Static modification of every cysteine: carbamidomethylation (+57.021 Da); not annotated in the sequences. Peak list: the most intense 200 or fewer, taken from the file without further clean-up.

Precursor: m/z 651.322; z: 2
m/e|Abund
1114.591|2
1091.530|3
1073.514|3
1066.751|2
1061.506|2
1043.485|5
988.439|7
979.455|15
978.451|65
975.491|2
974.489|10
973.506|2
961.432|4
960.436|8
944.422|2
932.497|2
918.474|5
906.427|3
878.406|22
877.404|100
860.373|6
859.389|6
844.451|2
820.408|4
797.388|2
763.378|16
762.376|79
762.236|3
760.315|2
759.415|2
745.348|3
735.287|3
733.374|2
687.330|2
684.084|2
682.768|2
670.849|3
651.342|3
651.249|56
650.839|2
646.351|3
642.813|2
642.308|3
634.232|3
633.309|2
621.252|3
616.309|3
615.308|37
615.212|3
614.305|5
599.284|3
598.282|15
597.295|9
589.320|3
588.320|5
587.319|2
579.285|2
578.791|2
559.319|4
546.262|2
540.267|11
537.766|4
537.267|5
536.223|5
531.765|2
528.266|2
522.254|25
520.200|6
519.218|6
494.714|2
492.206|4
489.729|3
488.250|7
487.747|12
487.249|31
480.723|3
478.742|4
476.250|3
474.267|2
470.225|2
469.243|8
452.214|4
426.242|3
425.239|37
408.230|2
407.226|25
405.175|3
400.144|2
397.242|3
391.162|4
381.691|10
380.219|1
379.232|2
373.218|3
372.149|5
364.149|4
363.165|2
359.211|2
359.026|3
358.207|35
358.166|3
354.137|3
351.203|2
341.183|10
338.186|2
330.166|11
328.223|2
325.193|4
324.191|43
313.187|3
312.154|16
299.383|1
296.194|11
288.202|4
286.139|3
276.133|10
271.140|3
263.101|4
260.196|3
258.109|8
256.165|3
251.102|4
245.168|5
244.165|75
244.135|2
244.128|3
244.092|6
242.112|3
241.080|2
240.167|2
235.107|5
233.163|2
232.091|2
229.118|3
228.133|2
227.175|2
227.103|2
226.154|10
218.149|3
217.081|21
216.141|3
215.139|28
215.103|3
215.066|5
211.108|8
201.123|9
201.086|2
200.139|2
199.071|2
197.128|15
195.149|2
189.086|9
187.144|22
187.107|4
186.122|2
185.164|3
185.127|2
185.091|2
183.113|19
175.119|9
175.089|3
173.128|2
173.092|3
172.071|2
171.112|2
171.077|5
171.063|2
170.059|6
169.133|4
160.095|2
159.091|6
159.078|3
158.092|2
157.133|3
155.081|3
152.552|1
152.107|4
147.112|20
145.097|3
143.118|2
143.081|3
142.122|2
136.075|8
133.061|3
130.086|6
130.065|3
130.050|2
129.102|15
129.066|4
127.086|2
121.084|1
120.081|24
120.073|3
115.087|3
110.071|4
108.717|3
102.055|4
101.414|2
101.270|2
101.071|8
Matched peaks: imm(Q) (101.071) | imm(E) (102.055) | imm(F) (120.081) | imm(F) isotope (121.084) | y(1)-H2O (129.102) | y(1)-NH3 (130.086) | y(1) (147.112) | a(2) (183.113) | internal LT-CO (187.144) | internal TD-CO (189.086) | internal LT-H2O (197.128) | internal TD-H2O (199.071) | b(2) (211.108) | internal LT (215.139) | internal LT isotope (216.141) | internal TD (217.081) | y(2)-H2O (226.154) | internal DF-CO (235.107) | internal EN (244.092) | y(2) (244.165) | y(2) isotope (245.168) | internal QE (258.109) | internal DF (263.101) | internal FQ (276.133) | a(3) (296.194) | internal LTD-H2O (312.154) | b(3) (324.191) | b(3) isotope (325.193) | internal LTD (330.166) | y(3)-NH3 (341.183) | internal QEN-H2O (354.137) | y(3) (358.207) | y(3) isotope (359.211) | internal TDF (364.149) | internal QEN (372.149) | y(6)^2 (381.691) | internal DFQ (391.162) | a(4) (397.242) | internal FQE (405.175) | b(4)-H2O (407.226) | b(4)-H2O isotope (408.230) | b(4) (425.239) | b(4) isotope (426.242) | y(4)-H2O (469.243) | y(4)-NH3 (470.225) | y(8)-H2O^2 (480.723) | y(4) (487.249) | y(4) isotope (488.250) | y(8)^2 (489.729) | internal TDFQ (492.206) | internal FQEN (519.218) | internal DFQE (520.200) | b(5)-H2O (522.254) | y(9)-H2O^2 (537.267) | y(9)-H2O^2 isotope (537.766) | b(5) (540.267) | y(5)-H2O (597.295) | y(5)-NH3 (598.282) | y(5)-NH3 isotope (599.284) | y(5) (615.308) | y(5) isotope (616.309) | b(6) (687.330) | y(6)-NH3 (745.348) | y(6) (762.376) | y(6) isotope (763.378) | b(7)-H2O (797.388) | y(7)-H2O (859.389) | y(7)-NH3 (860.373) | y(7) (877.404) | y(7) isotope (878.406) | y(8)-H2O (960.436) | y(8)-H2O isotope (961.432) | y(8) (978.451) | y(8) isotope (979.455) | y(9)-H2O (1073.514) | y(9) (1091.530)
Candidates, best first:
1. (-17.03)-QVLTDFQENPK, 99%
Mods: cyclisation to pyroglutamate on the N-terminus | Share of listed intensity explained: 72% | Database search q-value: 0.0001 | Source protein: STI1 domain-containing protein (AXG93_2953s1090, A0A176WLB3) | Protein positions: 698-708 | Precursor neutral mass: 1300.629 Da | Stretches of unproven order: Q1-V2

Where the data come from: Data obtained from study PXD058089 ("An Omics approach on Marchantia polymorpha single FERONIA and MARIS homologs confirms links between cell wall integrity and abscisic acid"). Sample species: Marchantia polymorpha. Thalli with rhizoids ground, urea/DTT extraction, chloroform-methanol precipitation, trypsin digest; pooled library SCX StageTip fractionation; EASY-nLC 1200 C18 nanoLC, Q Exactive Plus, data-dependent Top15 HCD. Proteins were digested with trypsin. Data were collected with HCD fragmentation on Q Exactive Plus.